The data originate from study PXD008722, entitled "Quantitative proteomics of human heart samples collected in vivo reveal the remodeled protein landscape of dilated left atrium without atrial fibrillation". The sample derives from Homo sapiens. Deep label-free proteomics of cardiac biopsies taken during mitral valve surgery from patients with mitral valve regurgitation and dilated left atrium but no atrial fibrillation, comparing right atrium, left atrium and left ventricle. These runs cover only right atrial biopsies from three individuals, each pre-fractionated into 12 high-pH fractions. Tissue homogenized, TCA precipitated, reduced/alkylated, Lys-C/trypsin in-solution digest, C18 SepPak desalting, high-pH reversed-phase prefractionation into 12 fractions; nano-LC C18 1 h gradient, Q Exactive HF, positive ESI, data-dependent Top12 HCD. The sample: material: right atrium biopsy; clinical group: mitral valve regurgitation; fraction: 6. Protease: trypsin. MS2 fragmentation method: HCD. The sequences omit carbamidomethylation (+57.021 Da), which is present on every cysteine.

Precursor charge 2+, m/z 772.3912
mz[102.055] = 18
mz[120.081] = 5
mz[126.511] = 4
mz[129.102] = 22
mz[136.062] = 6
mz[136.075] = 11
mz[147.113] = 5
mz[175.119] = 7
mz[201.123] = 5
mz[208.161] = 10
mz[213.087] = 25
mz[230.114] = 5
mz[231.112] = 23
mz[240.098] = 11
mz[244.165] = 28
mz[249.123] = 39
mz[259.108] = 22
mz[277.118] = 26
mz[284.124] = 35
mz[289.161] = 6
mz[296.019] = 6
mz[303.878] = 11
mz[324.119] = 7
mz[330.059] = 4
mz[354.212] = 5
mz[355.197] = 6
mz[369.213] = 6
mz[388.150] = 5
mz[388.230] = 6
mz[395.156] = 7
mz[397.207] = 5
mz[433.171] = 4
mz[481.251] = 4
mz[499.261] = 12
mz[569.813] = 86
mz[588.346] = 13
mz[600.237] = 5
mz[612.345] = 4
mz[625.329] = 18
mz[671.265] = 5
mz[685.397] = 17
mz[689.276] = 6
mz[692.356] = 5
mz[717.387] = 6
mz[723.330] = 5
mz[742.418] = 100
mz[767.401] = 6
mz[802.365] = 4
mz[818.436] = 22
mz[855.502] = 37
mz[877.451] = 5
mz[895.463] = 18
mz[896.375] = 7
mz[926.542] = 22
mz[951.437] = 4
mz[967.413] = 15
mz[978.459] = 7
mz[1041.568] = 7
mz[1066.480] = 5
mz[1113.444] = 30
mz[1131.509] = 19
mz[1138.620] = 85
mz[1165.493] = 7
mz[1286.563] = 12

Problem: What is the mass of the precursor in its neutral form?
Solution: In daltons, 1542.768, from (m/z − 1.00728) × 2.

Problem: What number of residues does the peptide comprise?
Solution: Length: 15 residues.

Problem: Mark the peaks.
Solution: 147.11 [y1] | 244.17 [y2] | 685.40 [y7] | 742.42 [y8] | 855.50 [y9] | 926.54 [y10] | 1041.57 [y11] | 1138.62 [y12] | 569.81 [y12 2+] | 277.12 [b2] | 689.28 [b6] | 802.37 [b7] | 129.10 [y1-H2O] | 354.21 [y3-H2O] | 355.20 [y3-NH3] | 625.33 [y13-H2O 2+] | 259.11 [b2-H2O] | 388.15 [b3-H2O] | 671.27 [b6-H2O] | 102.06 [a1] | 249.12 [a2] | 213.09 [PD internal] | 284.12 [PDA internal] | 397.21 [PDAI internal] | 120.08 [imm F]

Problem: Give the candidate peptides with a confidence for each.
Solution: EFEPDAIGGGAKQPK, probability 99%

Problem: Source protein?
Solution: Sec1 family domain-containing protein 2 (SCFD2, Q8WU76), residues 58 to 72.

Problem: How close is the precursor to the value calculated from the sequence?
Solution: From the calculated m/z, 772.3912, an error of 0.0 ppm follows.

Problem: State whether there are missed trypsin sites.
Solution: 1 in total, after K12.